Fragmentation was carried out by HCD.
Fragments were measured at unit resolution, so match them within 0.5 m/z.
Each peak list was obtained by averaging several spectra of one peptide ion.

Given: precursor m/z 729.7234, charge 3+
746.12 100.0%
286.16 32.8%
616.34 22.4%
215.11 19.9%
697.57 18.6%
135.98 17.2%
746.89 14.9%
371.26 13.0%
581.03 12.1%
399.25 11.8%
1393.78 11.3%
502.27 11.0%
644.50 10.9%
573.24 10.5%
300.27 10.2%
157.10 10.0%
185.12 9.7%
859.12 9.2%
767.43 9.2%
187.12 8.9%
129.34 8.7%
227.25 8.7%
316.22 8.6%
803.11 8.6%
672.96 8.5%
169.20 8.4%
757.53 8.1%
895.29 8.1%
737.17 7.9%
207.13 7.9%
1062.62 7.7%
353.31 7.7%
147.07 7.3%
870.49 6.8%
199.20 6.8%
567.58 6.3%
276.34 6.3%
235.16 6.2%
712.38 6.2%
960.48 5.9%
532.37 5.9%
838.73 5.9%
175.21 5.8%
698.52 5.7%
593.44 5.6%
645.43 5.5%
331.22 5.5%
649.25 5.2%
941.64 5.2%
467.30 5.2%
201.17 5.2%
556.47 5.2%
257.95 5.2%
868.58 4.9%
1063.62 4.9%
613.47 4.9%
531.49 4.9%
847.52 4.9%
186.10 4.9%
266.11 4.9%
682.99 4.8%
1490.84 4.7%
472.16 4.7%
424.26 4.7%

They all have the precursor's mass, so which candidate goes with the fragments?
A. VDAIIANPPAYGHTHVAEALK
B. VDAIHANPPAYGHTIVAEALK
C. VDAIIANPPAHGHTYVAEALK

Selected: A, VDAIIANPPAYGHTHVAEALK. Series b and y, matched ions: 19 for A, 8 for B and 16 for C.

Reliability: 99%
Explained peaks: imm. Y at 135.98, y1 at 147.07, a2 at 187.12, b2 at 215.11, y5^2 at 266.11, b3 at 286.16, y3 at 331.22, a4 at 371.26, b4 at 399.25, y13^2 at 697.57, y14^2 at 746.12, y7 at 767.43, y15^2 at 803.11, y16^2 at 838.73, y8 at 868.58, y17^2 at 895.29, y10 at 1062.62, y10 13C at 1063.62, y13 at 1393.78, y14 at 1490.84